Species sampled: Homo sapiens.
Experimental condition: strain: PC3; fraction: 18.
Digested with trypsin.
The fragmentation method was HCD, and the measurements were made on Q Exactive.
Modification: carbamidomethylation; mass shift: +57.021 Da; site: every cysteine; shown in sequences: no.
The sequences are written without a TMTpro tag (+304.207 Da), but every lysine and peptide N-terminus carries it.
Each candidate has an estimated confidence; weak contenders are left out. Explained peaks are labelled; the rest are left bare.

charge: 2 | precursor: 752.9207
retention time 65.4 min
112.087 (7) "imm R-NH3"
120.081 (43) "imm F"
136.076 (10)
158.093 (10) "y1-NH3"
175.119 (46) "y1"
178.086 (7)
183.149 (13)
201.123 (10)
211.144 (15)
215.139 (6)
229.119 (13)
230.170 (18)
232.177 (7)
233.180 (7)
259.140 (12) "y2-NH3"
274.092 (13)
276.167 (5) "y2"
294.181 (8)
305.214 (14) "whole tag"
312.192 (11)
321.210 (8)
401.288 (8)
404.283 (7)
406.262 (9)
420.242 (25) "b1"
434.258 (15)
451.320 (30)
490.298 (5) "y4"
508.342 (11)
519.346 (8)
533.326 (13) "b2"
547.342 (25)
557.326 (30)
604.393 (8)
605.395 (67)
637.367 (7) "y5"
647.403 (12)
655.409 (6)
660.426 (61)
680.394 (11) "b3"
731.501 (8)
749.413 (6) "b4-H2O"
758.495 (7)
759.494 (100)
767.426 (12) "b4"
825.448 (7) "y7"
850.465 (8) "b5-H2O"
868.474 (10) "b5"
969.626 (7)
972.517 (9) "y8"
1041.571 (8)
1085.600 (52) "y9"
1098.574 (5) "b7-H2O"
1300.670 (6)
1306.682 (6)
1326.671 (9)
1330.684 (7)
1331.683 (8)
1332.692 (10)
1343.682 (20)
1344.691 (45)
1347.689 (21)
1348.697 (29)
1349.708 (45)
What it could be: {"DLFSTFTITR": 0.99}
Elemental formula: C63[13C]7H110N14[15N]2O20 | Calculated mass: 1503.8258 Da | Error: +0.7 ppm | Share of listed intensity explained: 28% | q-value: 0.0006 | Source protein: Lysosomal alpha-mannosidase (MAN2B1, O00754) | Location: 941-950